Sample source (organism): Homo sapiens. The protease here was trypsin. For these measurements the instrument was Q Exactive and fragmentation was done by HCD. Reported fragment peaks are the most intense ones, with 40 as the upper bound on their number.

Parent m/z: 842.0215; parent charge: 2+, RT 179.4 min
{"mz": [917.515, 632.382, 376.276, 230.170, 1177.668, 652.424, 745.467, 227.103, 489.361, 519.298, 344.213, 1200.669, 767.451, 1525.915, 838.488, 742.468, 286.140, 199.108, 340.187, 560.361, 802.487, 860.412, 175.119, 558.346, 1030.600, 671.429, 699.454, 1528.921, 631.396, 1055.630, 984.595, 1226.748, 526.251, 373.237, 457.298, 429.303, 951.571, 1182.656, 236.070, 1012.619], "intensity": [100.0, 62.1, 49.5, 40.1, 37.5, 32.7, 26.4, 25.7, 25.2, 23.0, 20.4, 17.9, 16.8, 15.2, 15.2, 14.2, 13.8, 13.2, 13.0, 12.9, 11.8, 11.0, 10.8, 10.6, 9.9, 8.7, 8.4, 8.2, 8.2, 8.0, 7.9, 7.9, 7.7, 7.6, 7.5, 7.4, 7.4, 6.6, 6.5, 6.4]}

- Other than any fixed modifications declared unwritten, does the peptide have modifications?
  Yes. Mods: a TMT 6/10/11-plex tag on the N-terminus.

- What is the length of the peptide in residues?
  It has 13 residues.

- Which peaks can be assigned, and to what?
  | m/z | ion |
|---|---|
| 230.170 | intact tag |
| 344.213 | b1+ |
| 742.468 | b5+ |
| 175.119 | y1+ |
| 558.346 | b3+ |
| 671.429 | b4+ |
| 699.454 | y6+ |
| 1055.630 | b8+ |
| 984.595 | b7+ |
| 1226.748 | y11+ |
| 457.298 | b2+ |
| 429.303 | a2+ |
| 1012.619 | y9+ |

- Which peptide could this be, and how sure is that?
  (+229.16)-NLTLALEALVQLR 99%